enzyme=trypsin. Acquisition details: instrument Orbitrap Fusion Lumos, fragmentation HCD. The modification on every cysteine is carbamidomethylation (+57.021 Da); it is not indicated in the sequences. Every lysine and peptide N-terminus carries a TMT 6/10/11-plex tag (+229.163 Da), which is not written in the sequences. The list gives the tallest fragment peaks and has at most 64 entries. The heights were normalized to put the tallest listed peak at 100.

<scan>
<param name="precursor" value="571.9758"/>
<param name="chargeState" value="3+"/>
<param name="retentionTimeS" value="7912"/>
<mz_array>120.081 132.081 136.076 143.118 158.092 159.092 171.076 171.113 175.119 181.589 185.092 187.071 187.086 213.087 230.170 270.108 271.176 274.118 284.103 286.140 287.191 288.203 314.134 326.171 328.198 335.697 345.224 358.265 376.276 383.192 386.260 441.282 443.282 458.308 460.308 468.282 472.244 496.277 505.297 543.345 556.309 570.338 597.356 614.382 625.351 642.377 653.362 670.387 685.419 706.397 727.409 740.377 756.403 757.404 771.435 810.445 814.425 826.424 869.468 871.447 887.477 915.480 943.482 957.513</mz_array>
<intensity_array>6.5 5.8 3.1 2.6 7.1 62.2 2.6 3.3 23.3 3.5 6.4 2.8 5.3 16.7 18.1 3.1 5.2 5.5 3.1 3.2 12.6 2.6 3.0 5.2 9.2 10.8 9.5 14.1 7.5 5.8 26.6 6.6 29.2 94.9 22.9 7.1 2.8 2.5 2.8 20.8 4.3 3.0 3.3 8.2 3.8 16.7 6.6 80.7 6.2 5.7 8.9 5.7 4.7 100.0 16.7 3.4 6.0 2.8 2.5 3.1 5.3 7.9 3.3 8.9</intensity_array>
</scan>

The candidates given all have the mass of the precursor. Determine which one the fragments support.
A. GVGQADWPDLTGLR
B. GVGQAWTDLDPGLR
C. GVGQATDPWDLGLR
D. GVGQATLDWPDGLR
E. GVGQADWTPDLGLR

E, namely GVGQADWTPDLGLR. How many b and y ions does each candidate match? 11 for A, 9 for B, 8 for C, 7 for D and 14 for E.

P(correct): 99%
Annotation: 175.119 [y_1], 288.203 [y_2], 345.224 [y_3], 458.308 [y_4], 670.387 [y_6], 335.697 [y_6++], 771.435 [y_7], 957.513 [y_8], 287.191 [b_1], 386.260 [b_2], 443.282 [b_3], 642.377 [b_5], 757.404 [b_6], 943.482 [b_7], 158.092 [y_1-NH3], 271.176 [y_2-NH3], 328.198 [y_3-NH3], 441.282 [y_4-NH3], 556.309 [y_5-NH3], 653.362 [y_6-NH3], 625.351 [b_5-NH3], 740.377 [b_6-NH3], 358.265 [a_2], 614.382 [a_5], 143.118 [LG-CO internal], 171.113 [LG internal], 185.092 [PD-CO internal], 187.071 [AD internal], 213.087 [PD internal], 286.140 [DLG internal], 314.134 [TPD internal], 326.171 [PDL internal], 383.192 [PDLG internal], 496.277 [PDLGL internal], 159.092 [imm(W)], 230.170 [cleaved tag]